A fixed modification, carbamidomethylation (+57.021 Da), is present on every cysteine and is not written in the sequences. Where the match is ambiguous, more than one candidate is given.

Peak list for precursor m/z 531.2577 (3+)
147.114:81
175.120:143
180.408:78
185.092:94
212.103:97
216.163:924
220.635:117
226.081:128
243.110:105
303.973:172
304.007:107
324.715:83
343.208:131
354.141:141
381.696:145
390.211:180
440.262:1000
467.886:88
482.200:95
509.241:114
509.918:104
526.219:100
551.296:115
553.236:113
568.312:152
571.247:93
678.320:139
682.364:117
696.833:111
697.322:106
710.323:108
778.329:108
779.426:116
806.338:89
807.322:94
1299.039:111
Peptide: ENQQAANGPNQPPAR
Estimated probability: 99%
Mods: none; Chemical formula: C64H102N24O24; Backbone bonds with an ion: 6 of 14; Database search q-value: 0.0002; From protein: Y-box binding protein 3 (YBX3, A0A3Q1LIJ0); Location: 414-428; Protein's organism: Bos taurus; Observed mass: 1590.751 Da
Fragment matches: 440.26: y4; 390.21: y7++; 381.70: y7-NH3++; 175.12: y1; 354.14: b3-H2O; 343.21: y3; 226.08: b2-H2O; 220.64: y4++; 682.36: y6; 551.30: y5-NH3; 553.24: b5-H2O; 243.11: int. NQ; 212.10: int. PN; 482.20: b4-H2O; 571.25: b5

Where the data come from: Taxonomy: Bos taurus. Sample conditions: material: testes parenchyma. Proteolysis: trypsin. Note that the data were acquired on Q Exactive with HCD fragmentation.